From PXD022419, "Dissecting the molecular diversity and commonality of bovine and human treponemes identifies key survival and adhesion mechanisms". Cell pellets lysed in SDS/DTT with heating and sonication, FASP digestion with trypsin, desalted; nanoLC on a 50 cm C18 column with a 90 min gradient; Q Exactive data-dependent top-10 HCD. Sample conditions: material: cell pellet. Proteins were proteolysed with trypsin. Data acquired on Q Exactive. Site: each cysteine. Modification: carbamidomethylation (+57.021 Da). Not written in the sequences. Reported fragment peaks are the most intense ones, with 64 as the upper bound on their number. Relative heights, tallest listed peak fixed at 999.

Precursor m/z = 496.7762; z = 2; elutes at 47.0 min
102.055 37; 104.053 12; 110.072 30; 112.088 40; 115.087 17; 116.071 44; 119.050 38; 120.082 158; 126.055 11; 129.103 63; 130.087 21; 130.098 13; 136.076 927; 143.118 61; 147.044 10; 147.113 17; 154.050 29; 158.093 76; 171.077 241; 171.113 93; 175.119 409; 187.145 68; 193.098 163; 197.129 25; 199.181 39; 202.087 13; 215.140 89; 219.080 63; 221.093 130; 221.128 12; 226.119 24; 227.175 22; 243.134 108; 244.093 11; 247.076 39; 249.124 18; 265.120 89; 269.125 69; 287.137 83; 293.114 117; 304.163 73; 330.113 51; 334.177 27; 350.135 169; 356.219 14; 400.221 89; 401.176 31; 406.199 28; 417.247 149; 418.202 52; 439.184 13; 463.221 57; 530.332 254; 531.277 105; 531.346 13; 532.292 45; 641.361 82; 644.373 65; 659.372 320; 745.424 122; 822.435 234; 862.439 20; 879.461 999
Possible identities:
#1 IGYEILER (confidence 99%)
Modified residues: none
Elemental formula: C45H73N11O14
Calculated mass: 991.5338 Da
Precursor error: +4.0 ppm
Matched intensity: 76%
Bond coverage: 7 of 7
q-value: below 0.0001
Order taken from the database: none
Annotated peaks: y1 (175.119), y2 (304.163), y3 (417.247), y4 (530.332), y5 (659.372), y6 (822.435), y7 (879.461), b2 (171.113), b3 (334.177), b4 (463.221), y1-NH3 (158.093), y2-NH3 (287.137), y3-NH3 (400.221), y5-H2O (641.361), y7-NH3 (862.439), a2 (143.118), internal GY-CO (193.098), internal IL-CO (199.181), internal EI-CO (215.140), internal GY (221.093), internal IL (227.175), internal EI (243.134), internal YE-CO (265.120), internal YE (293.114), internal GYE (350.135), internal EIL (356.219), internal YEI (406.199), imm(E) (102.055), imm(R-NH3) (112.088), imm(Y) (136.076)